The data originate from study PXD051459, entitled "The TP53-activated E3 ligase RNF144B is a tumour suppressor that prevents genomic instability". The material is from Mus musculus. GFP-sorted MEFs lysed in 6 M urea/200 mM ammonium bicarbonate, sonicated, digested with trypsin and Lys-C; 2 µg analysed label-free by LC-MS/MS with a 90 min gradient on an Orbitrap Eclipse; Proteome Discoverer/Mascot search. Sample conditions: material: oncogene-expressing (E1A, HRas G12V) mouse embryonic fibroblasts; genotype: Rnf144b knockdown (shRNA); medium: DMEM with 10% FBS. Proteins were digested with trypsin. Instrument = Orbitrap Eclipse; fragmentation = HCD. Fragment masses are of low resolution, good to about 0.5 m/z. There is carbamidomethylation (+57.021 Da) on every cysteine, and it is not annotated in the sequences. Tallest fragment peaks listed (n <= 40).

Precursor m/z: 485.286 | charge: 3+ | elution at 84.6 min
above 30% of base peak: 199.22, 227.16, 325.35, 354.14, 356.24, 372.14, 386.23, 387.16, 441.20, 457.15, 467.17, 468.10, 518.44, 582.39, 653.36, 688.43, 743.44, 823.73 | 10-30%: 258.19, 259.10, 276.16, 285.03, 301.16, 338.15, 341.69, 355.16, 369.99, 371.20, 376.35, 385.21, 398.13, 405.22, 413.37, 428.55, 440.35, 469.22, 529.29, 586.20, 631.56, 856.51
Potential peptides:
  AFHILALGLLEEK | very strong
Modifications: none
Molecular formula: C69H112N16O18
Theoretical neutral mass: 1452.8341 Da
Cleavages seen: 8 of 12
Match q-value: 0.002
Organism: Mus musculus
Neutral mass: 1452.836 Da
Stretches of unproven order: A1-H3, E12-K13
Fragment annotation: 258.19 is y2-18, 276.16 is y2, 338.15 is b3-18, 356.24 is b3, 405.22 is y3, 518.44 is y4, 582.39 is b5, 631.56 is y5, 653.36 is b6, 688.43 is y6, 823.73 is b8